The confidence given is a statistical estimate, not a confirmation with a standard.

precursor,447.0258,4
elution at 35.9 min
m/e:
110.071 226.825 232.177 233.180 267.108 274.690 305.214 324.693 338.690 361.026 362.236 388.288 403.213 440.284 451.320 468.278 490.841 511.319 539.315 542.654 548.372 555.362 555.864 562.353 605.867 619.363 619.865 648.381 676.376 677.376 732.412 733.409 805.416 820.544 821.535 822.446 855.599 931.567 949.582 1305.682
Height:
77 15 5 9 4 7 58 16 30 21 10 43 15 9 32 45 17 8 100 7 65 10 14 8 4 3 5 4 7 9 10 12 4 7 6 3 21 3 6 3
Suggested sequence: (tmtpro)-YAHEK(tmtpro)PK(tmtpro) (almost certain)
Chemical formula: C64[13C]21H136N14[15N]6O20; Error: -1.4 ppm; Share of listed intensity explained: 69%; Cleavages seen: 6 of 6; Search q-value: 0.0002; Order not shown by the fragments: none
Fragment ions: 110.071 H immonium, 267.108 int. HE, 274.690 y2++, 305.214 tag ion, 338.690 b3++, 403.213 b4++, 440.284 a1+, 451.320 y1+, 468.278 b1+, 490.841 y3++, 511.319 a2+, 539.315 b2+, 548.372 y2+, 555.362 y4++, 562.353 int. EK(tmtpro), 619.363 b5++, 619.865 b5++ M+1, 648.381 a3+, 676.376 b3+, 805.416 b4+

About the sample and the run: Digested with trypsin. MS/MS acquired on Orbitrap Fusion Lumos.